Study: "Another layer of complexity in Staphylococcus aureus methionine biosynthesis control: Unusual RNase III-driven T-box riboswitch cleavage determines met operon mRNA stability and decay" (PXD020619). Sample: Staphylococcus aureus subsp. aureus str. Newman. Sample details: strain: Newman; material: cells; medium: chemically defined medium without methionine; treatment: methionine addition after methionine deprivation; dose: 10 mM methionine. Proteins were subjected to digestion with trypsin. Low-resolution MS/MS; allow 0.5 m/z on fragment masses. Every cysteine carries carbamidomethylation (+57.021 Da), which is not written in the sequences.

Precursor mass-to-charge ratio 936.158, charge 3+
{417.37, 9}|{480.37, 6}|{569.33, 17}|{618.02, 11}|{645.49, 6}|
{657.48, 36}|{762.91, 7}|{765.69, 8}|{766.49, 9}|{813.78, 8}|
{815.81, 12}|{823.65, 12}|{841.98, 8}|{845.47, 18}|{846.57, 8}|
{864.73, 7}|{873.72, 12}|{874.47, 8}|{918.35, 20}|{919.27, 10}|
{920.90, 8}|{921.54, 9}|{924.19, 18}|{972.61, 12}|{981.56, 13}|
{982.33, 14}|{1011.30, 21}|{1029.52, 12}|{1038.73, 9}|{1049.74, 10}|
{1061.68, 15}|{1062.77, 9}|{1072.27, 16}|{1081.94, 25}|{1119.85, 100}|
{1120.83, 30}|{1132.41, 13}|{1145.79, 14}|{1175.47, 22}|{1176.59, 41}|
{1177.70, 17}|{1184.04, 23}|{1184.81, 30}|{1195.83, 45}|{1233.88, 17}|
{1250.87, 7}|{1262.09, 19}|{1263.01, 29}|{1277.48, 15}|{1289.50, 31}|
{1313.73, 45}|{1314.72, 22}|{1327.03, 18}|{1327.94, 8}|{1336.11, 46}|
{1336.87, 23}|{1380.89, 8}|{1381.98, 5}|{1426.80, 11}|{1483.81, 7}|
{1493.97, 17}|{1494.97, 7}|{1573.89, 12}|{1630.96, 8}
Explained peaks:
- 417.37: y3
- 569.33: b5
- 645.49: y5
- 657.48: y11^2
- 841.98: y23^3
- 845.47: y7
- 873.72: b16^2
- 924.19: b17^2
- 981.56: b18^2
- 1061.68: y9
- 1062.77: y9 13C
- 1081.94: b20^2
- 1119.85: y20^2
- 1145.79: b11-NH3
- 1176.59: y10
- 1177.70: y10 13C
- 1184.04: y21^2
- 1195.83: b22^2
- 1233.88: y22^2 or b12
- 1262.09: y23^2
- 1277.48: b23^2
- 1313.73: y11
- 1314.72: y11 13C
- 1327.03: b24^2 or y24-H2O^2
- 1336.11: y24^2
- 1380.89: b13
- 1381.98: b13 13C
- 1426.80: y12
- 1493.97: b14
- 1494.97: b14 13C
- 1573.89: y13
- 1630.96: b15
Assignment: K[Label:13C(6)15N(2)]FGVEPVVAINAFIHDTDAEVEYVK[Label:13C(6)15N(2)] [very high]
Modified residues: a heavy SILAC label on K1 and a heavy SILAC label on K25
Molecular formula: C117[13C]12H196N26[15N]4O39
Theoretical neutral mass: 2805.4560 Da
Observed mass: 2805.452 Da
Stretches of unproven order: G3-V4, P6-A12, A19-E20, V21-E22, V24-K25